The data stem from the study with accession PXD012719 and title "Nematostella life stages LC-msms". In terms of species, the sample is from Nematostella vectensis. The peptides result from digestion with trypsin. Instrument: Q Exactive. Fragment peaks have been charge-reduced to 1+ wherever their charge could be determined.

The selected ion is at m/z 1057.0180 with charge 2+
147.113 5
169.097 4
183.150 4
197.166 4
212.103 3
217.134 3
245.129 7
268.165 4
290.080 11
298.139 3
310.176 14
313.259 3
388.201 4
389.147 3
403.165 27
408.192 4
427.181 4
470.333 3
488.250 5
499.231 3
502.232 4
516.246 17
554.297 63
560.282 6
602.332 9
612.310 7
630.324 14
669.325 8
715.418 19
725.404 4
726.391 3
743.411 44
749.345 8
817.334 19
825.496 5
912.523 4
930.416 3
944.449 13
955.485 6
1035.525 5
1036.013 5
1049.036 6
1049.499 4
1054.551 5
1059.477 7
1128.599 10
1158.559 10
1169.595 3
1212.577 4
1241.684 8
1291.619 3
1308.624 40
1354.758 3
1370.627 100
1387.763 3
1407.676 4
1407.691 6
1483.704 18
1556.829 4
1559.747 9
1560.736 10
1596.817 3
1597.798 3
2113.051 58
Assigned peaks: y11 at 1370.627, y4 at 554.297, b6 at 743.411, C[Carbamidomethyl]EL internal at 403.165, a6 at 715.418, y12 at 1483.704, C[Carbamidomethyl]ELL internal at 516.246, b5 at 630.324, y2 at 310.176, y7 at 944.449, C[Carbamidomethyl]E internal at 290.080, y9 at 1158.559, a5 at 602.332, b13 at 1559.747, y5 at 669.325, y8 at 1059.477, PF internal at 245.129, b5-H2O at 612.310, b8 at 955.485, y1 at 147.113, b9 at 1054.551, VC[Carbamidomethyl]EL internal at 502.232, b6-H2O at 725.404, PFY internal at 408.192, b3 at 388.201, PDVD internal at 427.181, b10 at 1169.595, PF-CO internal at 217.134, b6-NH3 at 726.391, VC[Carbamidomethyl]E internal at 389.147, b4-H2O at 499.231
Candidate: KVC[Carbamidomethyl]ELLPDVDFQDPFYK (99%)
Monoisotopic mass: 2112.0238 Da; Explained intensity: 64%; From protein: Uncharacterized protein (NEMVEDRAFT_v1g110469, A7SA16); Organism: Nematostella vectensis; Precursor neutral mass: 2112.021 Da; Order not shown by the fragments: K1-C3, E4-L5, P7-D8, F11-Q12, P14-F15